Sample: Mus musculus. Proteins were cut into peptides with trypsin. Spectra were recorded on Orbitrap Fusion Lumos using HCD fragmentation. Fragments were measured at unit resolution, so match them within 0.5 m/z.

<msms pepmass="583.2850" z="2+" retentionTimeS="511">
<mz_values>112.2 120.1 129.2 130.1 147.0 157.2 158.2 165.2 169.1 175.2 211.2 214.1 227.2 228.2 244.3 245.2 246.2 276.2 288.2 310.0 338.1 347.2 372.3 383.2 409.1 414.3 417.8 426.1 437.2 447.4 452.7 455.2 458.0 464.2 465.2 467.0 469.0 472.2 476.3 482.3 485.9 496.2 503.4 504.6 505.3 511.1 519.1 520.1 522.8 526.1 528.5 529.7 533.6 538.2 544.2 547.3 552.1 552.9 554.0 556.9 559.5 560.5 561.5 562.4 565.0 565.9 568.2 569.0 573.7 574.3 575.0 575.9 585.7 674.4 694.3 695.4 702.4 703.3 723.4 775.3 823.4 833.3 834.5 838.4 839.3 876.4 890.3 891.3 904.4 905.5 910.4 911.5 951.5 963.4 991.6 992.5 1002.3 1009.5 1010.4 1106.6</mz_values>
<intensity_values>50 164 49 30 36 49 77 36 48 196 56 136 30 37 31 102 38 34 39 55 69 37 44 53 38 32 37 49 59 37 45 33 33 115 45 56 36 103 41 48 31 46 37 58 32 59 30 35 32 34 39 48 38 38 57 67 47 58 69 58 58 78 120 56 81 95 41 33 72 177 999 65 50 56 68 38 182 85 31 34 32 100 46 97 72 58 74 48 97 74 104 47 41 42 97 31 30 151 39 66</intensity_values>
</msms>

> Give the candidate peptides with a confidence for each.
RVSETEMASR - very high, 99%

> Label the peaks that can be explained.
175.2 = y1; 702.4 = b6; 574.3 = precursor-H2O^2; 1009.5 = y9; 464.2 = y4; 910.4 = y8; 472.2 = b4; 245.2 = y2-NH3; 833.3 = b7; 904.4 = b8; 991.6 = b9; 703.3 = b6 iso1; 158.2 = y1-NH3; 694.3 = y6; 157.2 = y1-H2O; 911.5 = y8 iso1; 834.5 = b7 iso1; 465.2 = y4 iso1; 1010.4 = y9 iso1; 695.4 = y6 iso1; 228.2 = a2; 455.2 = b4-NH3; 823.4 = y7

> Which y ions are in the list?
y1, y4, y6, y7, y8 and y9.

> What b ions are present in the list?
b4, b6, b7, b8 and b9.